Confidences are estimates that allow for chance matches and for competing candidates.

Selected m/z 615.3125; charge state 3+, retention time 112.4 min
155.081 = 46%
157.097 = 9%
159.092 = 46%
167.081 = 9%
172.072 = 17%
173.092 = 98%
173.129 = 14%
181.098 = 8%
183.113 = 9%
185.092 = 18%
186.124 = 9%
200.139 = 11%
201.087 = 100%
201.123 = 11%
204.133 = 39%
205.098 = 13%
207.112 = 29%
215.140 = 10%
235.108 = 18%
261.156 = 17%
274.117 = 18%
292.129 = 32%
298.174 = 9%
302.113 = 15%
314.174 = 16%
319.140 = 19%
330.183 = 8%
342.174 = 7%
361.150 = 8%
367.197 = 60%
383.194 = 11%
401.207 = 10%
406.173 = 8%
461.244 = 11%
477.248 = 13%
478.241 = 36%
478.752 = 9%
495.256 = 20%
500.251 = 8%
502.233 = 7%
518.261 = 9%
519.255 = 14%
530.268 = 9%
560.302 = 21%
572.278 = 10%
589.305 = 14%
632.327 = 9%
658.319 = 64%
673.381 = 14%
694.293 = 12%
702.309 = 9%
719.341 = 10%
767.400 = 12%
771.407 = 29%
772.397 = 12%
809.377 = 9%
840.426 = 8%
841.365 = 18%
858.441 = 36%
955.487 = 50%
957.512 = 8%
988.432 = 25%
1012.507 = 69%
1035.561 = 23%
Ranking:
* AEISFGNIGPSLYQYGK - 0.99
Formula: C85H126N20O26 | Mass error: +0.2 ppm | Bonds covered: 12 of 16 | Protein match: Sulfur oxidation protein (SoxX) (soxX, Q1LHT5) | Residues: 146-162 | Organism: Cupriavidus metallidurans | Measured neutral mass: 1842.916 Da
Peaks accounted for: 155.081 internal GP, 157.097 internal PS-CO, 167.081 internal PS-H2O, 172.072 internal GN, 173.092 a2, 173.129 internal IS-CO, 183.113 internal IS-H2O, 185.092 internal PS, 186.124 y2-H2O, 201.087 b2, 201.123 internal IS, 204.133 y2, 205.098 internal FG, 207.112 internal SF-CO, 235.108 internal SF, 292.129 internal YQ, 298.174 internal PSL, 314.174 b3, 319.140 internal FGN, 342.174 internal GNIG, 367.197 y3, 383.194 b4-H2O, 401.207 b4, 406.173 internal SFGN, 477.248 y4-H2O, 478.241 y8 2+, 495.256 y4, 530.268 b5-H2O, 658.319 y5, 702.309 b7-NH3, 719.341 b7, 771.407 y6, 840.426 y7-H2O, 858.441 y7, 955.487 y8, 1012.507 y9

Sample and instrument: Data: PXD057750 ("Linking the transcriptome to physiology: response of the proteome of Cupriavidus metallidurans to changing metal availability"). The sample originates from Cupriavidus metallidurans CH34. The sample: medium: Tris-buffered mineral salt medium with sodium gluconate. Peptides were produced with trypsin as the protease. The measurements used Orbitrap Exploris 480 as the mass spectrometer and HCD for fragmentation.